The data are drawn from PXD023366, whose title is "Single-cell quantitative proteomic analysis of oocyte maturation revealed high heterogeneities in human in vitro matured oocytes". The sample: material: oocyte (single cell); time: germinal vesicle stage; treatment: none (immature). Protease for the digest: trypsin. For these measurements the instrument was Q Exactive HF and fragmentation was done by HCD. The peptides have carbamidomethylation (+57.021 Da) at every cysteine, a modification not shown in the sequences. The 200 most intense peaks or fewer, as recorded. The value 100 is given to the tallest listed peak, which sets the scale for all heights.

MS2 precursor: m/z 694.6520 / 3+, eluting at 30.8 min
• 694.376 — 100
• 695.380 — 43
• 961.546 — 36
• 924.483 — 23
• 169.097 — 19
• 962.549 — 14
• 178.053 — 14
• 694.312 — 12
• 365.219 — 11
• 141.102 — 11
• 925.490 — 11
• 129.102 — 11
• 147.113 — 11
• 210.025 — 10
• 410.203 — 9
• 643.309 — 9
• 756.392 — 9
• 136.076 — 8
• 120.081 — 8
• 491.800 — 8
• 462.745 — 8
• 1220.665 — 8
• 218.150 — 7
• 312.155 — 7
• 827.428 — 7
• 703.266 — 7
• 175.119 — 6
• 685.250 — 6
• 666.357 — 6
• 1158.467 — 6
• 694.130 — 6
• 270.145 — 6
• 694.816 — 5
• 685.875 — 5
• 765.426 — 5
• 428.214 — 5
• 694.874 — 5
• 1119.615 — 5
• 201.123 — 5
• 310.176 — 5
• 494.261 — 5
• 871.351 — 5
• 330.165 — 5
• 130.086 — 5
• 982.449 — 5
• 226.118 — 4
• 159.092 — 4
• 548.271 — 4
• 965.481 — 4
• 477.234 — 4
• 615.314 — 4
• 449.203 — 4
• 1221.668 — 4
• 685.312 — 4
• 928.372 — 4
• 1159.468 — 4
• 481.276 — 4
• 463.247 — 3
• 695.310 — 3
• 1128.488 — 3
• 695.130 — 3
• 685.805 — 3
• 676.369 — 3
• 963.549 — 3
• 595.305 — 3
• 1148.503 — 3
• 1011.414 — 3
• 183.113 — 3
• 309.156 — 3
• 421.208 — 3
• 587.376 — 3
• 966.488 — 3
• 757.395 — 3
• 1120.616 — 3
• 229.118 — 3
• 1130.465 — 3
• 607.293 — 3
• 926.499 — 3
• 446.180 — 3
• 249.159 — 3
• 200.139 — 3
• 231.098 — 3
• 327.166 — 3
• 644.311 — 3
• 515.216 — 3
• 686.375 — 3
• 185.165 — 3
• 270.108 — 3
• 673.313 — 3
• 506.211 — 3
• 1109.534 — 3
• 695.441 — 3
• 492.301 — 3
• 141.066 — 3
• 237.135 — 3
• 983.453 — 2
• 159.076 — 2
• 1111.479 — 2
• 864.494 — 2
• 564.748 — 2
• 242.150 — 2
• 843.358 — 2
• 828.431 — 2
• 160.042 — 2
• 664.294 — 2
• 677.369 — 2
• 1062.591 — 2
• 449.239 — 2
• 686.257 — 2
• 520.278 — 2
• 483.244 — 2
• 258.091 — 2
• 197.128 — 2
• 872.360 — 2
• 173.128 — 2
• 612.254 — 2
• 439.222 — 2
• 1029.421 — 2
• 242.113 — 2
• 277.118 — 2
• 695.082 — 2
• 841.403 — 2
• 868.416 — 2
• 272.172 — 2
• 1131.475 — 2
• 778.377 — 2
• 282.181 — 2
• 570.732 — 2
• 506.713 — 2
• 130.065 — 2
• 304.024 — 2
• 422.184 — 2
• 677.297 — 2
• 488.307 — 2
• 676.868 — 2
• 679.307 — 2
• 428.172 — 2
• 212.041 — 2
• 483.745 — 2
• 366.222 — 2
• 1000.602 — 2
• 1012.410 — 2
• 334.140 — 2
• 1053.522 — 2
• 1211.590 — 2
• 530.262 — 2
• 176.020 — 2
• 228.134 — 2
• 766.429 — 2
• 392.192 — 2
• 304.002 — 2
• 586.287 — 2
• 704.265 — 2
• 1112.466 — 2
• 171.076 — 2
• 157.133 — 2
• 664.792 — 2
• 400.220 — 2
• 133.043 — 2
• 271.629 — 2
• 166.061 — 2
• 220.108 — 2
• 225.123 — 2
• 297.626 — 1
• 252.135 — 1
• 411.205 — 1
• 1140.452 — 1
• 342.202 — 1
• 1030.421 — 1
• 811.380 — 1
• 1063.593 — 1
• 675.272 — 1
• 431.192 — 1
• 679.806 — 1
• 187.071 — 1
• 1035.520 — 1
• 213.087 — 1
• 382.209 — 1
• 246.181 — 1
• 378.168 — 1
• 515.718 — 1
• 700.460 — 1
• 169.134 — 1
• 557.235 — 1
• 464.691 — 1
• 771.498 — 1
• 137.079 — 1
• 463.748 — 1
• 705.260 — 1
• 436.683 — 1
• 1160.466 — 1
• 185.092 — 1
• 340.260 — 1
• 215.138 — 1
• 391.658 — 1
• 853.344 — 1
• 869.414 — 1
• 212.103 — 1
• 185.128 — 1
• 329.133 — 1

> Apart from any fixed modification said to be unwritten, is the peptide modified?
No, none.

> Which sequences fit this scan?
ECRPCPAGTEPALGFEYK, probability 99%

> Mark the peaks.
immonium F 120.081
y1-H2O 129.102
y1-NH3 130.086
immonium C(cam) 133.043
immonium Y 136.076
immonium Y iso1 137.079
y1 147.113
internal PAG 226.118
internal ALG 242.150
internal PAL 282.181
y2 310.176
internal PAGT 327.166
internal GFE 334.140
b6-H2O(2+) 391.658
y3-H2O 421.208
b3-H2O 428.172
y3 439.222
b3 446.180
y8(2+) 462.745
y8(2+) iso1 463.247
y8(2+) iso2 463.748
b8(2+) 464.691
b9-H2O(2+) 506.211
b9-H2O(2+) iso1 506.713
b9(2+) 515.216
b9(2+) iso1 515.718
b10-H2O(2+) 570.732
y4 586.287
internal PALGFE 615.314
y5 643.309
y5 iso1 644.311
a5 675.272
b5-H2O 685.250
b5 703.266
b5 iso1 704.265
y6 756.392
y6 iso1 757.395
y7 827.428
y7 iso1 828.431
a7 843.358
b7-H2O 853.344
b7 871.351
b7 iso1 872.360
y8 924.483
y8 iso1 925.490
y8 iso2 926.499
b8 928.372
b9-H2O 1011.414
b9-H2O iso1 1012.410
b9 1029.421
b9 iso1 1030.421
y9-H2O 1035.520
y9 1053.522
a10 1130.465
a10 iso1 1131.475
b10-H2O 1140.452
b10 1158.467
b10 iso1 1159.468
b10 iso2 1160.466
y11 1211.590

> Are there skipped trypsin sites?
No, none.

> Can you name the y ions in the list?
y1, y2, y3, y4, y5, y6, y7, y8, y9 and y11.